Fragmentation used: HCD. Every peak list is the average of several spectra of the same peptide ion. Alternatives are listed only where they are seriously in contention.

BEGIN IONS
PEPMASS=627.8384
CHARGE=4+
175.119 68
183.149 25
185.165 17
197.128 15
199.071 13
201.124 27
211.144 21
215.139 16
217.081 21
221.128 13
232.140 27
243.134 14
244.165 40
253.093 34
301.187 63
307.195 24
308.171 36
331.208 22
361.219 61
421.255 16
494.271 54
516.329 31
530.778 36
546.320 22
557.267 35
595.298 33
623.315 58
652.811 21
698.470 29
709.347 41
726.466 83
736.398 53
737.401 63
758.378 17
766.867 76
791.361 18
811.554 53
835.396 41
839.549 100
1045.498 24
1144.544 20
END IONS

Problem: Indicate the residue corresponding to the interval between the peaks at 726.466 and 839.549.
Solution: A gap of 113.083 fits leucine or isoleucine (L/I), residue mass 113.084.

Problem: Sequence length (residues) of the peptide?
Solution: 23 residues.

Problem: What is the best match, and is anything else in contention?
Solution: FRIVPLIHDIDELRGGGGSDSVR (very high, 99%)

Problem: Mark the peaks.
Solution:
mz,ion
175.12,y1
183.15,internal PL-CO
197.13,internal VP
211.14,internal PL
215.14,internal EL-CO
243.13,internal EL
253.09,internal HD
307.20,b5^2+
361.22,y3
516.33,b4
530.78,y11^2+
546.32,b9^2+
557.27,y16^3+
595.30,y12^2+
652.81,y13^2+
698.47,a6
726.47,b6
766.87,y15^2+
791.36,y9
811.55,a7
835.40,y16^2+
839.55,b7

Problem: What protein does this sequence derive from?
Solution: Beta-1,6-galactofuranosyltransferase WbbI (wbbI, P37749), residues 89 to 111.

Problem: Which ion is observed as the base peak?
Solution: The signal at m/z 839.549 corresponds to b7, namely the first 7 residues (FRIVPLI), charge 1+.